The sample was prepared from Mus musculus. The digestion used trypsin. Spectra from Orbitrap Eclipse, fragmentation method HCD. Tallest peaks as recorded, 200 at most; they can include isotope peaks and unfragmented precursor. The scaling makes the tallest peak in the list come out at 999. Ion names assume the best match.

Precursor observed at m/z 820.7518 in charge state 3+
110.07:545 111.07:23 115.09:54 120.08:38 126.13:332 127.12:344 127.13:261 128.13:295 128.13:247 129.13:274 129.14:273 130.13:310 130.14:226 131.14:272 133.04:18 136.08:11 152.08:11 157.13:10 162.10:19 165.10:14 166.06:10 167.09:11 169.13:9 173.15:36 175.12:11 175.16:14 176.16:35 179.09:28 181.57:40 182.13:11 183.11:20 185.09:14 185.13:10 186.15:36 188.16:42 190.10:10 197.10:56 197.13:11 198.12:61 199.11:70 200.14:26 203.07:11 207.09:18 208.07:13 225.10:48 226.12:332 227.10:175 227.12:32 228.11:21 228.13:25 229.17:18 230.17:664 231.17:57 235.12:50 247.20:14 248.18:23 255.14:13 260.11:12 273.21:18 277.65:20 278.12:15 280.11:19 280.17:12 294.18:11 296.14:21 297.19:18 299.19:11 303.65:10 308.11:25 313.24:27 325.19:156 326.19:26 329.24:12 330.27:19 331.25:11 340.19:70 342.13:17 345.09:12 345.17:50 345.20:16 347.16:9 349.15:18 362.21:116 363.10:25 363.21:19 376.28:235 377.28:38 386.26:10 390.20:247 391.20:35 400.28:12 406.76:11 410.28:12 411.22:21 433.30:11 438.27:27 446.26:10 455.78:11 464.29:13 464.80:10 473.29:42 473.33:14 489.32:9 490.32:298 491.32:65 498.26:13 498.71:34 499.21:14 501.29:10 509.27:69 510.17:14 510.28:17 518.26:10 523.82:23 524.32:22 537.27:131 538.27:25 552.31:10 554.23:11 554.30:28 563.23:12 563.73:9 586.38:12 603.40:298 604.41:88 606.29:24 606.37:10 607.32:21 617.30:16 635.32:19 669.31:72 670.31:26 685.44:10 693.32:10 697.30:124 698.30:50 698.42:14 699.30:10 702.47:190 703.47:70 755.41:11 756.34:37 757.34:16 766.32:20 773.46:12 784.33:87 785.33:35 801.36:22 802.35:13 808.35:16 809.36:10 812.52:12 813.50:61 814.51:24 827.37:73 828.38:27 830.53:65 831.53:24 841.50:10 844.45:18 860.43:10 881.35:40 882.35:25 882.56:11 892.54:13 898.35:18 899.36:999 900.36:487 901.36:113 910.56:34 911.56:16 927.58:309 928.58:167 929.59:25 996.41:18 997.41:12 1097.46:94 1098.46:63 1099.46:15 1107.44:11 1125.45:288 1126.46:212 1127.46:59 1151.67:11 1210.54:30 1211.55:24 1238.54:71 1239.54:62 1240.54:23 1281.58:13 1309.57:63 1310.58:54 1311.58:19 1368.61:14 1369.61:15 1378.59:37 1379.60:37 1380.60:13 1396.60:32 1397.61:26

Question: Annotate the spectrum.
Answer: 110.07 -> imm H | 111.07 -> imm H isotope | 120.08 -> imm F | 126.13 -> tag reporter | 127.12 -> tag reporter | 127.13 -> tag reporter | 128.13 -> tag reporter | 128.13 -> tag reporter | 129.13 -> tag reporter | 129.14 -> tag reporter | 130.13 -> tag reporter | 130.14 -> tag reporter | 131.14 -> tag reporter | 133.04 -> imm C(cam) | 157.13 -> internal LA-CO | 185.13 -> internal LA | 197.10 -> internal SH-CO | 198.12 -> internal PQ-CO | 199.11 -> internal PE-CO | 200.14 -> internal QV-CO | 203.07 -> internal SD | 207.09 -> internal SH-H2O | 225.10 -> internal SH | 226.12 -> internal PQ | 227.10 -> internal PE | 227.12 -> internal PQ isotope | 228.11 -> internal PE isotope | 228.13 -> internal QV | 230.17 -> cleaved tag | 231.17 -> cleaved tag isotope | 235.12 -> internal HP | 278.12 -> internal ASH-H2O | 280.11 -> internal FC(cam)-CO | 296.14 -> internal ASH | 308.11 -> internal FC(cam) | 325.19 -> internal PQV | 326.19 -> internal PQV isotope | 340.19 -> internal PEL | 342.13 -> internal DPE | 345.09 -> internal C(cam)SD-H2O | 362.21 -> a1 | 363.10 -> internal C(cam)SD | 363.21 -> a1 isotope | 376.28 -> y1 | 377.28 -> y1 isotope | 390.20 -> b1 | 391.20 -> b1 isotope | 411.22 -> internal PELA | 438.27 -> internal PQVL | 455.78 -> y6-NH3²⁺ | 464.29 -> y6²⁺ | 464.80 -> y6²⁺ isotope | 473.29 -> y2-NH3 | 490.32 -> y2 | 491.32 -> y2 isotope | 498.26 -> internal PELAS | 509.27 -> a2 | 510.17 -> internal FC(cam)SD | 510.28 -> a2 isotope | 537.27 -> b2 | 538.27 -> b2 isotope | 552.31 -> internal PQVLN | 586.38 -> y3-NH3 | 603.40 -> y3 | 604.41 -> y3 isotope | 635.32 -> internal PELASH | 669.31 -> a3 | 670.31 -> a3 isotope | 685.44 -> y4-NH3 | 697.30 -> b3 | 698.30 -> b3 isotope | 699.30 -> b3 2nd isotope | 702.47 -> y4 | 703.47 -> y4 isotope | 756.34 -> a4 | 757.34 -> a4 isotope | 766.32 -> b4-H2O | 784.33 -> b4 | 785.33 -> b4 isotope | 813.50 -> y5-NH3 | 814.51 -> y5-NH3 isotope | 830.53 -> y5 | 831.53 -> y5 isotope | 881.35 -> b5-H2O | 882.35 -> b5-H2O isotope | 899.36 -> b5 | 900.36 -> b5 isotope | 901.36 -> b5 2nd isotope | 910.56 -> y6-NH3 | 911.56 -> y6-NH3 isotope | 927.58 -> y6 | 928.58 -> y6 isotope | 929.59 -> y6 2nd isotope | 996.41 -> b6 | 997.41 -> b6 isotope | 1097.46 -> a7 | 1098.46 -> a7 isotope | 1099.46 -> a7 2nd isotope | 1107.44 -> b7-H2O | 1125.45 -> b7 | 1126.46 -> b7 isotope | 1127.46 -> b7 2nd isotope | 1151.67 -> y8 | 1210.54 -> a8 | 1211.55 -> a8 isotope | 1238.54 -> b8 | 1239.54 -> b8 isotope | 1240.54 -> b8 2nd isotope | 1281.58 -> a9 | 1309.57 -> b9 | 1310.58 -> b9 isotope | 1311.58 -> b9 2nd isotope | 1368.61 -> a10 | 1369.61 -> a10 isotope | 1378.59 -> b10-H2O | 1379.60 -> b10-H2O isotope | 1380.60 -> b10-H2O 2nd isotope | 1396.60 -> b10 | 1397.61 -> b10 isotope

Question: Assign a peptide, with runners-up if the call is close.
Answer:
* (tmt)-C(cam)FC(cam)SDPELASHPQVLNK(tmt), 0.99

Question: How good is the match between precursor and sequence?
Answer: Theory gives m/z 820.7520; the error is then -0.3 ppm.

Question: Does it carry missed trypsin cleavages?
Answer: It has none.

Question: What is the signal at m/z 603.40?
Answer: The identity of the m/z 603.40 peak is y3: the last 3 residues (LNK), charge 1+.

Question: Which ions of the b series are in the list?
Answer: b1, b2, b3, b4, b5, b6, b7, b8, b9 and b10.